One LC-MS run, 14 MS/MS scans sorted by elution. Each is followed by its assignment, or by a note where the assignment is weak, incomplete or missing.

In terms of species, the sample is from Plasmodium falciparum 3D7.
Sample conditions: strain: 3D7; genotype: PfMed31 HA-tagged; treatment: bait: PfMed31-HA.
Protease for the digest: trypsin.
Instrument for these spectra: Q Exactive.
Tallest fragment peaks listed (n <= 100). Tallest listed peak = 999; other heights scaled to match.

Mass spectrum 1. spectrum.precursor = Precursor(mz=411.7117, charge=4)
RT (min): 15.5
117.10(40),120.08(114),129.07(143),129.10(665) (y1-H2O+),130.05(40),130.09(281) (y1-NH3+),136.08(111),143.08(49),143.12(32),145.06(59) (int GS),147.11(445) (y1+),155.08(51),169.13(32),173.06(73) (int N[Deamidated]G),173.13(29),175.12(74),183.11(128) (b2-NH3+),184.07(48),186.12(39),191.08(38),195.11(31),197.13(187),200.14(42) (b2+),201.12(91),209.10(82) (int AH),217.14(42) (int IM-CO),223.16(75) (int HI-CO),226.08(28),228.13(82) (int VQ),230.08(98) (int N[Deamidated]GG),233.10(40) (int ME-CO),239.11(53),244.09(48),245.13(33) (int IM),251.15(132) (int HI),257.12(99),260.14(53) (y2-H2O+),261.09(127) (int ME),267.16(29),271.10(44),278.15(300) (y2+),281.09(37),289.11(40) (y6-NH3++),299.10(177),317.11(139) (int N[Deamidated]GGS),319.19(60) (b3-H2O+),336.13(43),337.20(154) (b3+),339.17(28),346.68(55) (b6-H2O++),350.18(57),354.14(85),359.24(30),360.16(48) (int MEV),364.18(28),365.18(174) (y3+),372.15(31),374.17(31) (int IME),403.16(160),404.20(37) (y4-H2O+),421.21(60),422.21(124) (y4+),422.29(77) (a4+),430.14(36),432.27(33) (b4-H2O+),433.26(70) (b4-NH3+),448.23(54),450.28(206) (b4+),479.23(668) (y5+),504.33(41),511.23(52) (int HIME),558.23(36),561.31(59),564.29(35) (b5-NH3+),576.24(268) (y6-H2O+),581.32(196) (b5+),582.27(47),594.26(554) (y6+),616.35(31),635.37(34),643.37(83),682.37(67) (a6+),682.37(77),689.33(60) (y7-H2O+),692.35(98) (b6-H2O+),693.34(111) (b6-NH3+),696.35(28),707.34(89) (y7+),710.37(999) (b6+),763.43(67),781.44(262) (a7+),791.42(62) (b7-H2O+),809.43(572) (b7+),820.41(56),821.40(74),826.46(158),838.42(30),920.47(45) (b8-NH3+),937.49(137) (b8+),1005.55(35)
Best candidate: KAHIMEVQIN[Deamidated]GGSMK (fairly high, 90%)
Share of listed intensity explained: 73%; Bonds covered: 13 of 14

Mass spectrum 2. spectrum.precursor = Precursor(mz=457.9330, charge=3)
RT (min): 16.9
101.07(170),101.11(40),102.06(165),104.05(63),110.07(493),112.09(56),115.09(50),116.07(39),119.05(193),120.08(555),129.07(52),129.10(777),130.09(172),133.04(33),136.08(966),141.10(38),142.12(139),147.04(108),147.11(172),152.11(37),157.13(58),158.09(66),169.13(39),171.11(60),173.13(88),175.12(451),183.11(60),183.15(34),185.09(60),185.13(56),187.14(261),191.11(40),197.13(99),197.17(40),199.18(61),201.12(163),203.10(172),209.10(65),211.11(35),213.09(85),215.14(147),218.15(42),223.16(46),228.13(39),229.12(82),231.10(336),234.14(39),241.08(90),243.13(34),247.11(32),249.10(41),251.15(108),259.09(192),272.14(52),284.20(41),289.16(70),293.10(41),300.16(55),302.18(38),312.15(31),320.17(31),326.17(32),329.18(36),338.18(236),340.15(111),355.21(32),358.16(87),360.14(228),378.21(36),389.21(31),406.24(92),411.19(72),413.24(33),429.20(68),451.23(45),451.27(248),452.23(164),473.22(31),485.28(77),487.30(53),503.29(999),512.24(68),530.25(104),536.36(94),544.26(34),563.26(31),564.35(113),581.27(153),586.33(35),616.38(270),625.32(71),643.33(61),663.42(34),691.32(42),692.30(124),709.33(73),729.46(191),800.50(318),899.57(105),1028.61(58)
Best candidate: not identified

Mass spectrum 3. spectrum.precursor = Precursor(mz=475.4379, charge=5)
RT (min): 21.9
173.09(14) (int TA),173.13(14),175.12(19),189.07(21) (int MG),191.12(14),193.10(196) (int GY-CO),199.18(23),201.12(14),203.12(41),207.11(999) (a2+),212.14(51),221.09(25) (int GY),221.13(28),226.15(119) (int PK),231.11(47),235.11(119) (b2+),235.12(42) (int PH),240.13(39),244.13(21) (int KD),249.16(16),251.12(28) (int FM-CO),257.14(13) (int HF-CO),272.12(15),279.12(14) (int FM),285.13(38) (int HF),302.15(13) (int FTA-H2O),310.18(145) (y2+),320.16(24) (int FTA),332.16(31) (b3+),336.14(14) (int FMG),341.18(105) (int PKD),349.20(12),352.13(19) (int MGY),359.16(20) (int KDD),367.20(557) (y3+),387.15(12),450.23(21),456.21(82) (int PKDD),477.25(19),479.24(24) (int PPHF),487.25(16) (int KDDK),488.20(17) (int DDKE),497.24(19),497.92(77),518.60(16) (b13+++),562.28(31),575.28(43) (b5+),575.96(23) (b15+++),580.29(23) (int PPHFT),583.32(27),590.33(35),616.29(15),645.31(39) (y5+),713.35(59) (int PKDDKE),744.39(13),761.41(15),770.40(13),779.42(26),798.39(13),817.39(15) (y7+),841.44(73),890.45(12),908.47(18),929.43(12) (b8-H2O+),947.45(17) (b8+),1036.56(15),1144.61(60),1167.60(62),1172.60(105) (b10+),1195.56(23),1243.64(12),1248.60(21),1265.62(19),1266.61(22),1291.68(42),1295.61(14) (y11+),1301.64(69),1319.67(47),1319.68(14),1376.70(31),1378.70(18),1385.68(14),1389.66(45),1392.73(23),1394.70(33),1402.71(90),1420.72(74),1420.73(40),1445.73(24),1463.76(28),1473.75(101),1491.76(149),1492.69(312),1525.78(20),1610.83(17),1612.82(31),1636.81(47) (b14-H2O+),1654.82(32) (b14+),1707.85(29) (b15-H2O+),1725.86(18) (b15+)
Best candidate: SFPKDDKEKPPHFTAFMGYK isolated at M+3 (high, 99%)
Share of listed intensity explained: 59%; Bonds covered: 11 of 19

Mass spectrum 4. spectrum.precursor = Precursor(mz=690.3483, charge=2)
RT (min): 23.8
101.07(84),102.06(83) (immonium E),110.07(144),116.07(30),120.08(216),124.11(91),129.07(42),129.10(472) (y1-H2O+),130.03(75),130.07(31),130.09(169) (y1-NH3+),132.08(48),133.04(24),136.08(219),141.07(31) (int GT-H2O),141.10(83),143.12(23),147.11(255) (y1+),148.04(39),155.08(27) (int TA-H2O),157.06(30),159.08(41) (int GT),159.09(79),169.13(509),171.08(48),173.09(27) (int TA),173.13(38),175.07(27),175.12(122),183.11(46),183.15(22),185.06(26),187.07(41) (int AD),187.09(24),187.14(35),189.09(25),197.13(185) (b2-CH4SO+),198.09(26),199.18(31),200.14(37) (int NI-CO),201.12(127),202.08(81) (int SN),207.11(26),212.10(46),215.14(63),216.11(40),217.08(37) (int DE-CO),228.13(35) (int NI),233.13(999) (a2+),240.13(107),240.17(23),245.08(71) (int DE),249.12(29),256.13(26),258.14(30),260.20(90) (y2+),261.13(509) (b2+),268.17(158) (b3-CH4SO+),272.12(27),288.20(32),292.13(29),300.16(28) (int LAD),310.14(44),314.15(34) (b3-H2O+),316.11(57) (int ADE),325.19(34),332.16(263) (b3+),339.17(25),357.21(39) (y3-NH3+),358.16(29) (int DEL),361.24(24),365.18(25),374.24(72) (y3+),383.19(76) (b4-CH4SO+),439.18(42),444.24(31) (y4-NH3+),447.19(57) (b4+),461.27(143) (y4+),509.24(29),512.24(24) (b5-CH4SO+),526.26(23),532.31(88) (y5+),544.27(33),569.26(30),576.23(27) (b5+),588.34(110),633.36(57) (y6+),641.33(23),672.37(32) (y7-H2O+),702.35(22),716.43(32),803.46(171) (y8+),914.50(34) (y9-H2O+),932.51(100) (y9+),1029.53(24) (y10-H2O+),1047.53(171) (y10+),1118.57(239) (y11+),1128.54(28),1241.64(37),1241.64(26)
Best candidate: M[Oxidation]LADELGTASNIK isolated at M+1 (high, 99%)
Share of listed intensity explained: 60%; Bonds covered: 10 of 12

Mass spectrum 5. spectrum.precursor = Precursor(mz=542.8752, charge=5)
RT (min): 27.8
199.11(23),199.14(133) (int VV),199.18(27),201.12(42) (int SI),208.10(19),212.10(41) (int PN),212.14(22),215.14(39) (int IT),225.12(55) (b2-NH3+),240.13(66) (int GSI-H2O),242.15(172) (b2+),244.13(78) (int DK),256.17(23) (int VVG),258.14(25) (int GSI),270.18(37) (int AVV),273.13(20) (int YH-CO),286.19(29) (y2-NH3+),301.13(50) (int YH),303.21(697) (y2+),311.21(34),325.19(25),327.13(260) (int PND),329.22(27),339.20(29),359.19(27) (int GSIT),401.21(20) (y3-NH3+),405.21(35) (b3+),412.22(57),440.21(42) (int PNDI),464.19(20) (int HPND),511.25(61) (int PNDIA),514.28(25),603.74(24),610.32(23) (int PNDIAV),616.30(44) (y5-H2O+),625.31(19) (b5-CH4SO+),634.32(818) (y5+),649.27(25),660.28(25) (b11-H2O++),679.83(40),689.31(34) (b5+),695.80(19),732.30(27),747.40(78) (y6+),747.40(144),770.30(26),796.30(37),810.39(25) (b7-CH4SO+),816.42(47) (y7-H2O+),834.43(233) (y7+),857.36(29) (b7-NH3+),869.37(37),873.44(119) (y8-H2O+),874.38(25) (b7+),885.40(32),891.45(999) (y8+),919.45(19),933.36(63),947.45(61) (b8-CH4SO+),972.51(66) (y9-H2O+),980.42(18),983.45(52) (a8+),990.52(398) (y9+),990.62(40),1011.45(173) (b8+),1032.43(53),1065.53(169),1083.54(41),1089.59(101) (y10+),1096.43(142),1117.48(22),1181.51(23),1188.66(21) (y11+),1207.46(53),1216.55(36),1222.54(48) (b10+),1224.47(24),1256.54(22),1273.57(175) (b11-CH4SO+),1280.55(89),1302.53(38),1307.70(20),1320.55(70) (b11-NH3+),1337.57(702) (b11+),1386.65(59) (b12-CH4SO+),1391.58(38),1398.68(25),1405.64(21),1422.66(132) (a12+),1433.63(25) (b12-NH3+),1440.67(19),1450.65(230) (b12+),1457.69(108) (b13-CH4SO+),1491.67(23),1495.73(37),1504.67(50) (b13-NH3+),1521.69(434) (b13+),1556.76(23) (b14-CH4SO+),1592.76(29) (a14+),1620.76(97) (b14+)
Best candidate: LQYHM[Oxidation]ANHPNDIAVVVGSITDDKR isolated at M+1 (medium, 80%); LQYH[Oxidation]MANHPNDIAVVVGSITDDKR isolated at M+1 (very low, 15%)
These differ only in where the modification sits.

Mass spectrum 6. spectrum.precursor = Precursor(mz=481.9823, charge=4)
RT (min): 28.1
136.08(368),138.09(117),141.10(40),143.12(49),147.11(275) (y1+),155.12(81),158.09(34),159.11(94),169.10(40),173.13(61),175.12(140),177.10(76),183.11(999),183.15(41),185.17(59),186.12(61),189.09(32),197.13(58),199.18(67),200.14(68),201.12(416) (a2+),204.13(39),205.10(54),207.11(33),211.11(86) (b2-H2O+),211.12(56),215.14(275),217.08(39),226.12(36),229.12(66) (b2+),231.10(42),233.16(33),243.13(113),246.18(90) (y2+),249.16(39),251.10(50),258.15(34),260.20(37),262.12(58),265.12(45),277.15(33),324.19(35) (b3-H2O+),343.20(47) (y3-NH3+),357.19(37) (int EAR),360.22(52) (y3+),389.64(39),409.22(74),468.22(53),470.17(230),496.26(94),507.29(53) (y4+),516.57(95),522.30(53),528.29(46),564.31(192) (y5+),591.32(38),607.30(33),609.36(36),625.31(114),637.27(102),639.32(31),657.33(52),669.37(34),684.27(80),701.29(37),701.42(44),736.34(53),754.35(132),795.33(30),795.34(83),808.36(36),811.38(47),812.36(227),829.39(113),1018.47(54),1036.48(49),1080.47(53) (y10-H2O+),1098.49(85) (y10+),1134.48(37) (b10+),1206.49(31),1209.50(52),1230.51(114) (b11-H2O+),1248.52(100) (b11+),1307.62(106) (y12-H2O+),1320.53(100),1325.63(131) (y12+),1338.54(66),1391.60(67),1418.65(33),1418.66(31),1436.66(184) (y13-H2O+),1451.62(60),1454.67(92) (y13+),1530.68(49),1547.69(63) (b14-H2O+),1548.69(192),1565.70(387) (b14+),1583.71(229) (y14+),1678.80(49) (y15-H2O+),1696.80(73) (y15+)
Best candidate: EVLEEARPGDNIGFNVK plus a calcium ion in place of two protons (+37.947 Da), site not determined (fairly high, 90%)

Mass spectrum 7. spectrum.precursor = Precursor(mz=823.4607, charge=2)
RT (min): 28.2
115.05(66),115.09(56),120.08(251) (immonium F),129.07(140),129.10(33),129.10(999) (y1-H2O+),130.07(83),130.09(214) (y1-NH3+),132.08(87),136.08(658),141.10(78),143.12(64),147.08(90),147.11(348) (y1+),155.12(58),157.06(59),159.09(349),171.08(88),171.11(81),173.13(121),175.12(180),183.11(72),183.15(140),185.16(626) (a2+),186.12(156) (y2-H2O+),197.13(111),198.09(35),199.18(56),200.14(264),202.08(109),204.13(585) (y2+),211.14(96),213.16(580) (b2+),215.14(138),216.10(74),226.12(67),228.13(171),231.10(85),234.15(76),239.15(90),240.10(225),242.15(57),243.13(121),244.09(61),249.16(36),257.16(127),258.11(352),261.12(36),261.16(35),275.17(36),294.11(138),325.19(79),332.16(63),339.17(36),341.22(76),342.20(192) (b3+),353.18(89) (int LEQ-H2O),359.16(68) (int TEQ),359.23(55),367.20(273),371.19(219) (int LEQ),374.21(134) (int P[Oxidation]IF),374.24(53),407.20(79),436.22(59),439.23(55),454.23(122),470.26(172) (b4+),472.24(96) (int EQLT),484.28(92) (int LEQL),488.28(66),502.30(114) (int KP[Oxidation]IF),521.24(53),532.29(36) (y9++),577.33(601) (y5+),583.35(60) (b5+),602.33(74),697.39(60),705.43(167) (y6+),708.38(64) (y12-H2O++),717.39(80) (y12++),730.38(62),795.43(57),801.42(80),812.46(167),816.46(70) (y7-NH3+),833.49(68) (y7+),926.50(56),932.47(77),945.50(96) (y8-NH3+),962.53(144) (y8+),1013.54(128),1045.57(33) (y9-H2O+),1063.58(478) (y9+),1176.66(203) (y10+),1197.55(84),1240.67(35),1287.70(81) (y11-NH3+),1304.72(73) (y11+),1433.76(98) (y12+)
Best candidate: VLEQLTEQKP[Oxidation]IFGK (very low, 30%); something else (medium, 70%)

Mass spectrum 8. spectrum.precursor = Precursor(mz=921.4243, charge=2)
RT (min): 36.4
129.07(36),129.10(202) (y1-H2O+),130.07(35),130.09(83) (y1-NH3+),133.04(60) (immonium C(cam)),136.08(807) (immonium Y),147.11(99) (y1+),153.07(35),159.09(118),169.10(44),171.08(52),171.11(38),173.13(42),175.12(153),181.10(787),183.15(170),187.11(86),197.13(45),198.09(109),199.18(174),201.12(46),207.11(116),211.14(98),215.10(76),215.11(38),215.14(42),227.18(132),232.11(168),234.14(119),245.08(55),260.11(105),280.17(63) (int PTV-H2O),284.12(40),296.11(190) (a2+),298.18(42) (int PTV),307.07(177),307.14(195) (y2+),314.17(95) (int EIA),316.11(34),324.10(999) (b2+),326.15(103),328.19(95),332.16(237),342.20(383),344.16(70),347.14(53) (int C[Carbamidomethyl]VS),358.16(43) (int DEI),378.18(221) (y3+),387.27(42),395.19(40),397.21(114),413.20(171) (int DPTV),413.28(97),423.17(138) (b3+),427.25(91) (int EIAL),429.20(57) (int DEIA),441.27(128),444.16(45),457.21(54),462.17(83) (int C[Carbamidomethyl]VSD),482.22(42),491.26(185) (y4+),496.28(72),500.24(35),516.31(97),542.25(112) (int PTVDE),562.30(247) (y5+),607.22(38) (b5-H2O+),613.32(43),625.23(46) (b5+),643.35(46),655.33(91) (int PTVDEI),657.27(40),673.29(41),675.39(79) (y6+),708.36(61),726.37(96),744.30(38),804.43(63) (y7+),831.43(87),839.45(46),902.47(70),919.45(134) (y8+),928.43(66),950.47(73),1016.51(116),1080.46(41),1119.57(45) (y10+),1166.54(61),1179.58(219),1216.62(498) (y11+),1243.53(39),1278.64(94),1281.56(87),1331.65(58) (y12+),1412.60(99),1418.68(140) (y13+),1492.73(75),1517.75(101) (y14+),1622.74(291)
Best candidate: YC[Carbamidomethyl]VSDPTVDEIALAC[Carbamidomethyl]K isolated at M+1 (high, 99%)
Share of listed intensity explained: 45%; Bonds covered: 13 of 15

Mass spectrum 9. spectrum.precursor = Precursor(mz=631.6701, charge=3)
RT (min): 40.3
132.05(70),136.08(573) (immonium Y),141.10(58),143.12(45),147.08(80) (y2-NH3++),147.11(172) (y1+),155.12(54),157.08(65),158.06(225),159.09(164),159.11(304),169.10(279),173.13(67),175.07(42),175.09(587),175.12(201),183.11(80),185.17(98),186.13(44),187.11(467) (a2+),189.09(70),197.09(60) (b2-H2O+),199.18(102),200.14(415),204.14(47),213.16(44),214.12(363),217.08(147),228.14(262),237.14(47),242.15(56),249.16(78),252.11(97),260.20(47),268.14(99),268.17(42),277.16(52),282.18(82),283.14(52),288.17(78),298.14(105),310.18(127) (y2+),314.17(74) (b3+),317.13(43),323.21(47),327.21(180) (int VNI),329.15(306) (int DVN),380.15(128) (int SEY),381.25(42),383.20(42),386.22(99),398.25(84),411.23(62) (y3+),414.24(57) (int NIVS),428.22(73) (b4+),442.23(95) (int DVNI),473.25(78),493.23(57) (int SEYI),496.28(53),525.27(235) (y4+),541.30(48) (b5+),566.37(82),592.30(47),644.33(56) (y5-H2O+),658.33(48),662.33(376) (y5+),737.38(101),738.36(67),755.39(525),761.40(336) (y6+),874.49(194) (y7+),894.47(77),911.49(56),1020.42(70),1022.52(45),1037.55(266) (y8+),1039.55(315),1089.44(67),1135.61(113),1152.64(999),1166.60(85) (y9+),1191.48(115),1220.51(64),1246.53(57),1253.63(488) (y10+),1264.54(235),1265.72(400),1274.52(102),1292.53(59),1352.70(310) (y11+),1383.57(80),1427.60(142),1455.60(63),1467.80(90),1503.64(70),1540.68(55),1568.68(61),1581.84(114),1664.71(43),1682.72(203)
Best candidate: VDVNIVSEYIVHNTYK (fairly high, 90%)
Share of listed intensity explained: 34%; Bonds covered: 13 of 15

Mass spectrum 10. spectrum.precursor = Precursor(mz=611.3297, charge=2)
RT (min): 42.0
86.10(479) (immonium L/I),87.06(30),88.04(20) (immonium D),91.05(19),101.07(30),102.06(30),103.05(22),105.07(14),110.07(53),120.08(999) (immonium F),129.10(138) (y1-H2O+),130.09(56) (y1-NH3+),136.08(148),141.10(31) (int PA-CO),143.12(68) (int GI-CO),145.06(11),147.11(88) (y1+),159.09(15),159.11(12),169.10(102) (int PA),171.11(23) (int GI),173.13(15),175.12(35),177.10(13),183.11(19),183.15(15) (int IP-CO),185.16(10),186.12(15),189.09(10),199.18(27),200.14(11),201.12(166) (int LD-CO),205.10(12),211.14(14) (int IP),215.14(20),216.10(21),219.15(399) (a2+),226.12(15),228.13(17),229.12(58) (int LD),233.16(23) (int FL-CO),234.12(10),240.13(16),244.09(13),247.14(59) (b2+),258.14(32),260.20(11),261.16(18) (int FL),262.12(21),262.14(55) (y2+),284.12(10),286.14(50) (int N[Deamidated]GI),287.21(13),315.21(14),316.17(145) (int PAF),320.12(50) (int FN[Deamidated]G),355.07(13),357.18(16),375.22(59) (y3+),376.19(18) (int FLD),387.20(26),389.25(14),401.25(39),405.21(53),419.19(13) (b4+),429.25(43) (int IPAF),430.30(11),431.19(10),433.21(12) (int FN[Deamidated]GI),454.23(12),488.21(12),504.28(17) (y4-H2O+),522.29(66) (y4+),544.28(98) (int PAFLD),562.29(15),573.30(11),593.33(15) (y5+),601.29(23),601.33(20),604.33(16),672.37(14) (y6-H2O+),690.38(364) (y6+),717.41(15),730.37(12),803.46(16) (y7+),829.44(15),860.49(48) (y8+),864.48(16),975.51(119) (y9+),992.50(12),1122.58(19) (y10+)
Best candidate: VFN[Deamidated]GIPAFLDK (high, 99%)
Share of listed intensity explained: 78%; Bonds covered: 10 of 10

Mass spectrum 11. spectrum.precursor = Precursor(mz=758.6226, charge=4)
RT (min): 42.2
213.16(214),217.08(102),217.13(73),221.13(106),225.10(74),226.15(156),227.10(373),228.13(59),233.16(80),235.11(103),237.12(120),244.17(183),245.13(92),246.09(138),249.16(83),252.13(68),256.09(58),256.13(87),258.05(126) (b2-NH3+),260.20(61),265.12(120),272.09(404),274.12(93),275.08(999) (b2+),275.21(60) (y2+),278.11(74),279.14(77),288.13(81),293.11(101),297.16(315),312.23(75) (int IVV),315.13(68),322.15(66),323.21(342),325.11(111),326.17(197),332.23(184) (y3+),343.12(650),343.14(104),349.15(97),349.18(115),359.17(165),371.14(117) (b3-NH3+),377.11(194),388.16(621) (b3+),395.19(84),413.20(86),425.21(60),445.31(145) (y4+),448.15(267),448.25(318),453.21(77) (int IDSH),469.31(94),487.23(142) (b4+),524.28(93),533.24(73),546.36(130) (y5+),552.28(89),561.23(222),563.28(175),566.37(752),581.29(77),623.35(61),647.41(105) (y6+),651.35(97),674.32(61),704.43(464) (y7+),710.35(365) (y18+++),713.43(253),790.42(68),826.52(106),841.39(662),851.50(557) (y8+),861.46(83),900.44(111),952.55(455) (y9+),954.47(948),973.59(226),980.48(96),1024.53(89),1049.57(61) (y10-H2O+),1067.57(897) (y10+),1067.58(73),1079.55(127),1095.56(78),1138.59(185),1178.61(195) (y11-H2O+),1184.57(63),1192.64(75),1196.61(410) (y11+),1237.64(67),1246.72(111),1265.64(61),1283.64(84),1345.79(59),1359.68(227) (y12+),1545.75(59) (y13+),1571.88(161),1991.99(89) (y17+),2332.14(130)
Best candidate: NC[Carbamidomethyl]IVVIDSHPFTTWYEN[Deamidated]TFGTTLGKK isolated at M+2 (fairly high, 90%)
Share of listed intensity explained: 35%; Bonds covered: 17 of 25

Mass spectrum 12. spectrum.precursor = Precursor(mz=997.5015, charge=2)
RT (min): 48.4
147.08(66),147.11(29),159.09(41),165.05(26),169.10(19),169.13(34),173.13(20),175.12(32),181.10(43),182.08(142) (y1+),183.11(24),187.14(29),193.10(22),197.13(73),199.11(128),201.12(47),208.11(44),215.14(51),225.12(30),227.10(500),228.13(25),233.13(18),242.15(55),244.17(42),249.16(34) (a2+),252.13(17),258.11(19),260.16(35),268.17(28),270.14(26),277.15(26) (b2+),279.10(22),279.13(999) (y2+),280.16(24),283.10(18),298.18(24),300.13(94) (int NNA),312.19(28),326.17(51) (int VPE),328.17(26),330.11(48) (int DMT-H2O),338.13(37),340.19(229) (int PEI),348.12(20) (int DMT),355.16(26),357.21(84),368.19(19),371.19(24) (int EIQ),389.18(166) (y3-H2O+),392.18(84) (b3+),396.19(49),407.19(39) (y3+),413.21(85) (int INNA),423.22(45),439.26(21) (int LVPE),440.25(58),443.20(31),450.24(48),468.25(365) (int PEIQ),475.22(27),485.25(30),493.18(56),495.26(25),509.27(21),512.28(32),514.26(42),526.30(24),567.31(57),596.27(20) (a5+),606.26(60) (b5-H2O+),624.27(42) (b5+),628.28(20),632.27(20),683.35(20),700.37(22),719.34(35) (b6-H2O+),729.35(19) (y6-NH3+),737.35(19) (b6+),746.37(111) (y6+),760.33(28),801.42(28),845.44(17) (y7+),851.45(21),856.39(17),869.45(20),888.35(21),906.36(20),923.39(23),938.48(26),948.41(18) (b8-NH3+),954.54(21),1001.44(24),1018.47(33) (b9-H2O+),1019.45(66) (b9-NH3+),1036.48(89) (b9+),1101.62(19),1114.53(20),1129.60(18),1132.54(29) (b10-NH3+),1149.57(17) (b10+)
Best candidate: IYDMTINNALVPEIQPY (high, 99%)
Share of listed intensity explained: 52%; Bonds covered: 10 of 16

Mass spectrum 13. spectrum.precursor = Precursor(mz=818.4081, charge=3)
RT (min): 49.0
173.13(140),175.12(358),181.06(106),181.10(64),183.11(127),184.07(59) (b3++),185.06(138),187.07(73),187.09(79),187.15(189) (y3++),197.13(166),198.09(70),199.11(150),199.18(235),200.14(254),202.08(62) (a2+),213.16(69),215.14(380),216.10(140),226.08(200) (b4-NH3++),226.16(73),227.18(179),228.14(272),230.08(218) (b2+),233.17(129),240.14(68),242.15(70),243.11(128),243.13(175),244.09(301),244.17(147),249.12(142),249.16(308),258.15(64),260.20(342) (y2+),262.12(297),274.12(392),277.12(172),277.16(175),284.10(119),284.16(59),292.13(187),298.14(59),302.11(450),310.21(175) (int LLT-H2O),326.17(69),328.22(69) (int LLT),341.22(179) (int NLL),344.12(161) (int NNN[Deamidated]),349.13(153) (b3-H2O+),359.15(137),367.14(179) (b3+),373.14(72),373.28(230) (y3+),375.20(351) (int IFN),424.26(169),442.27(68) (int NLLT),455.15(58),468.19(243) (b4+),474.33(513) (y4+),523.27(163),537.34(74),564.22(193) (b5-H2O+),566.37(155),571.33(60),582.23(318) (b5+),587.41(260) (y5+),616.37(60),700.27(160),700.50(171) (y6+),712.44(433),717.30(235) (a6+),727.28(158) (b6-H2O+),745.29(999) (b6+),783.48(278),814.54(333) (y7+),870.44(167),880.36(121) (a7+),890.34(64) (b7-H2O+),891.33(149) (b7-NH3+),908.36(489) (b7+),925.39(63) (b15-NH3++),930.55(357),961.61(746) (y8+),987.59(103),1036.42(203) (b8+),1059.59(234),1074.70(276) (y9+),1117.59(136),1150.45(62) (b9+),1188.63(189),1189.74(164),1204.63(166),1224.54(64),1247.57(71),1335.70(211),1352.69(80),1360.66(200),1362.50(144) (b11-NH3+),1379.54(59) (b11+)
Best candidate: NDHTNYYQNNN[Deamidated]IFNLLTLIK (low, 40%); NDHTNYYQNN[Deamidated]NIFNLLTLIK (low, 40%); NDHTNYYQN[Deamidated]NNIFNLLTLIK (very low, 5%)

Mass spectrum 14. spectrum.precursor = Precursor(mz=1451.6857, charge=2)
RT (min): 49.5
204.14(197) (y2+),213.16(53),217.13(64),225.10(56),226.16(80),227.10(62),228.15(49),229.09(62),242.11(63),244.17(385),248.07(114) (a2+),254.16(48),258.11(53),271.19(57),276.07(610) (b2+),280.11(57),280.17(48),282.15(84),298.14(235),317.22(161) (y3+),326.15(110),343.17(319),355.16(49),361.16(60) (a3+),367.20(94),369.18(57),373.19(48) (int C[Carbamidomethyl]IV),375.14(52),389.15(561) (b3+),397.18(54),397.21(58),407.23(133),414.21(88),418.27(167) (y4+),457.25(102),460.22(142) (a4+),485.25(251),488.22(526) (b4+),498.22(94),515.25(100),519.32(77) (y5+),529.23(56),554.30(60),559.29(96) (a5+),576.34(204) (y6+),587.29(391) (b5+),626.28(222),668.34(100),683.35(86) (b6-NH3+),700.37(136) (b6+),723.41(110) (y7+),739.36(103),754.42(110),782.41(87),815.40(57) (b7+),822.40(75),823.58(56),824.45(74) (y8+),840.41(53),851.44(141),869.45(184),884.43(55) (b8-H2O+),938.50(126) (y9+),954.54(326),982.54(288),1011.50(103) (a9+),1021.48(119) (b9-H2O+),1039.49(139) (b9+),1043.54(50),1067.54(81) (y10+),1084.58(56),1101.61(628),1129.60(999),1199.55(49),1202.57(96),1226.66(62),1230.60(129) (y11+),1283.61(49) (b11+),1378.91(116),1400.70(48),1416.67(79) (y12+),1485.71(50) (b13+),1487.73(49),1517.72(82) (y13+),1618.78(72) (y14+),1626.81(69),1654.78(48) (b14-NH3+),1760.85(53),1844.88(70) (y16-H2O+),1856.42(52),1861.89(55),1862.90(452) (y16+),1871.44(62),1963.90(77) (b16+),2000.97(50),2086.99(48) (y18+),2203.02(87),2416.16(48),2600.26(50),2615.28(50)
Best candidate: N[Deamidated]C[Carbamidomethyl]IVVIDSHPFTTWYENTFGTTLGK isolated at M+1 (fairly high, 90%)
Share of listed intensity explained: 42%; Bonds covered: 20 of 24